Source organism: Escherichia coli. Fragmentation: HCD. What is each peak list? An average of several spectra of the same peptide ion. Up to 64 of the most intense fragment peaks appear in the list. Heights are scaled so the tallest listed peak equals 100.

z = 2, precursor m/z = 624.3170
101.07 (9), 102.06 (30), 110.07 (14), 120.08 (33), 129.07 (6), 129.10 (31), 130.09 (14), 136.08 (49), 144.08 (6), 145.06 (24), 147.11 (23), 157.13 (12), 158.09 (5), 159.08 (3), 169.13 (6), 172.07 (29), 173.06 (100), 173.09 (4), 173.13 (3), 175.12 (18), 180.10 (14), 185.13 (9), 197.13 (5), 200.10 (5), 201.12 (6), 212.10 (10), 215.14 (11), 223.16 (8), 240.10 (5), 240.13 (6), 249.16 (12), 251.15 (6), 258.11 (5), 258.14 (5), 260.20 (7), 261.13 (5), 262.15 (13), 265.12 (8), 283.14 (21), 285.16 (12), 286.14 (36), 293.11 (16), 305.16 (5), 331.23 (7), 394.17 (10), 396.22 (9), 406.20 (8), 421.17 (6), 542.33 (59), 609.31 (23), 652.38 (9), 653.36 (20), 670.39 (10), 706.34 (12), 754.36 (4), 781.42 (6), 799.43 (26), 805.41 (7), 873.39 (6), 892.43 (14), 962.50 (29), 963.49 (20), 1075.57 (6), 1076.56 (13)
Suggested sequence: (+43.01)-EIYEQPNAIK
Chance of being right: 99%
Elemental formula: C55H86N14O19 | Monoisotopic mass: 1246.6194 Da | Explained intensity: 65% | Cleavages seen: 8 of 9 | From protein: Glutamine--fructose-6-phosphate aminotransferase [isomerizing] (glmS, P17169) | Residues: 256-265 | Taxon: Escherichia coli | Residues the ladder does not order: P6-N7
Assigned peaks: immonium Q at 101.07; immonium E at 102.06; y1-H2O at 129.10; y1-NH3 at 130.09; immonium Y at 136.08; a1 at 145.06; y1 at 147.11; int AI-CO at 157.13; b1 at 173.06; int AI at 185.13; int PN at 212.10; int EQ-H2O at 240.10; int EQ at 258.11; a2 at 258.14; y2 at 260.20; int YE-CO at 265.12; int PNA at 283.14; b2 at 286.14; int YE at 293.11; y3 at 331.23; int PNAI at 396.22; int IYE at 406.20; int YEQ at 421.17; y5 at 542.33; y6-NH3 at 653.36; y6 at 670.39; y7-H2O at 781.42; y7 at 799.43; y8 at 962.50; y8 13C at 963.49; y9 at 1075.57